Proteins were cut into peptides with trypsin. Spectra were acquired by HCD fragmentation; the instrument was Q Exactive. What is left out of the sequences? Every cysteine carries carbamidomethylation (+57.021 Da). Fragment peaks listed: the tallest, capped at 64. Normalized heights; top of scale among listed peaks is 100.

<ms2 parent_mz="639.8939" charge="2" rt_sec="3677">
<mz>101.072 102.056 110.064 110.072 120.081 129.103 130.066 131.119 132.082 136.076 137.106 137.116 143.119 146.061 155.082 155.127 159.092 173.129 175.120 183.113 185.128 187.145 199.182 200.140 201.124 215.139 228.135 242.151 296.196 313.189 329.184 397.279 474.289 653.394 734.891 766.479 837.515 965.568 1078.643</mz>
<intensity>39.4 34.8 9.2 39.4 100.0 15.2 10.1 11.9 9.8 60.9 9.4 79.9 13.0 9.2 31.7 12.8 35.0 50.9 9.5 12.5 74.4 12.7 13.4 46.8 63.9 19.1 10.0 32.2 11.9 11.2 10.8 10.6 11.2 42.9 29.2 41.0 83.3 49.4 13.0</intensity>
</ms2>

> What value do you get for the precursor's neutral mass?
It is 1277.773 Da, since (m/z − 1.00728) × 2 gives that value.

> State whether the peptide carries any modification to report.
Yes, specifically a heavy SILAC label on R11.

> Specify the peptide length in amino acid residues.
11 residues long.

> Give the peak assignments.
y1 +R[Label:13C(6)15N(4)] at 185.128; y3 +LV at 397.279; y5 +QQ at 653.394; y6 +I at 766.479; y7 +A at 837.515; y8 +Q at 965.568; y9 +L at 1078.643; b2 +IS at 201.124; b2-H2O at 183.113; b3-H2O at 296.196; a2 at 173.129; int(LQA) at 313.189; int(SLQ) at 329.184; imm(Q) at 101.072

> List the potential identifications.
ISLQAIQQLVR[Label:13C(6)15N(4)] - 99%

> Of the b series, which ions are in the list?
b2.

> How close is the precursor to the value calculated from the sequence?
Calculated m/z: 639.8920; error: +2.9 ppm.

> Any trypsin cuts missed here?
The peptide contains none.

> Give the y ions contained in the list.
y1, y3, y5, y6, y7, y8 and y9.